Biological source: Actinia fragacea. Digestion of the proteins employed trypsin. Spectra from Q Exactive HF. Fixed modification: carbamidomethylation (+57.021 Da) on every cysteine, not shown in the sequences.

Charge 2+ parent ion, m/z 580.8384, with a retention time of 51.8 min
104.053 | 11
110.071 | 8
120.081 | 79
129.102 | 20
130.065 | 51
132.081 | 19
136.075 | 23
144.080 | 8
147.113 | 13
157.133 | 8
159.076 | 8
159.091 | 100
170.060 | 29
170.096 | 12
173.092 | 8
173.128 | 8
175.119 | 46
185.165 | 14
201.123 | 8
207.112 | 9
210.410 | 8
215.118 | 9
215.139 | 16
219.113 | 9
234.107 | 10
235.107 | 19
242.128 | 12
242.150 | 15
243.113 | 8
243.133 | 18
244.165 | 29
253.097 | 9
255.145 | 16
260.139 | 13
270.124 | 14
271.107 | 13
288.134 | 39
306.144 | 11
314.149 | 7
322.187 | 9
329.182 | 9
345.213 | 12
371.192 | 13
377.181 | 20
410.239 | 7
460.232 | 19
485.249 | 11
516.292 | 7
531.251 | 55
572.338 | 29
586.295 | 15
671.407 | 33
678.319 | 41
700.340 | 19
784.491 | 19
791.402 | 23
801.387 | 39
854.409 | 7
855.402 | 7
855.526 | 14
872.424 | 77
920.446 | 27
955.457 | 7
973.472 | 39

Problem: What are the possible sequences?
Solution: GTFAIVGVATPK, confident, 99%

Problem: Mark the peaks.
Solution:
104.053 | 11 [?]
110.071 | 8 [?]
120.081 | 79 [imm. F]
129.102 | 20 [y1-H2O]
130.065 | 51 [?]
132.081 | 19 [?]
136.075 | 23 [?]
144.080 | 8 [?]
147.113 | 13 [y1]
157.133 | 8 [?]
159.076 | 8 [b2]
159.091 | 100 [?]
170.060 | 29 [?]
170.096 | 12 [?]
173.092 | 8 [?]
173.128 | 8 [?]
175.119 | 46 [?]
185.165 | 14 [?]
201.123 | 8 [?]
207.112 | 9 [?]
210.410 | 8 [?]
215.118 | 9 [?]
215.139 | 16 [?]
219.113 | 9 [?]
234.107 | 10 [?]
235.107 | 19 [?]
242.128 | 12 [?]
242.150 | 15 [?]
243.113 | 8 [?]
243.133 | 18 [?]
244.165 | 29 [y2]
253.097 | 9 [?]
255.145 | 16 [?]
260.139 | 13 [?]
270.124 | 14 [?]
271.107 | 13 [?]
288.134 | 39 [b3-H2O]
306.144 | 11 [b3]
314.149 | 7 [?]
322.187 | 9 [?]
329.182 | 9 [internal GVAT]
345.213 | 12 [y3]
371.192 | 13 [?]
377.181 | 20 [b4]
410.239 | 7 [?]
460.232 | 19 [?]
485.249 | 11 [?]
516.292 | 7 [?]
531.251 | 55 [?]
572.338 | 29 [y6]
586.295 | 15 [?]
671.407 | 33 [y7]
678.319 | 41 [?]
700.340 | 19 [?]
784.491 | 19 [y8]
791.402 | 23 [?]
801.387 | 39 [?]
854.409 | 7 [?]
855.402 | 7 [?]
855.526 | 14 [y9]
872.424 | 77 [?]
920.446 | 27 [?]
955.457 | 7 [?]
973.472 | 39 [?]

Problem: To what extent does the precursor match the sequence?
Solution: The calculated value is m/z 580.8373, and the resulting error is +1.8 ppm.

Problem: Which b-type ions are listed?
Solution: b2, b3 and b4.

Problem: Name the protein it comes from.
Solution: Uncharacterized protein LOC116307763 (LOC116307763, A0A6P8J2W7, Actinia tenebrosa), residues 103 to 114; number of other genes with the same peptide: 1.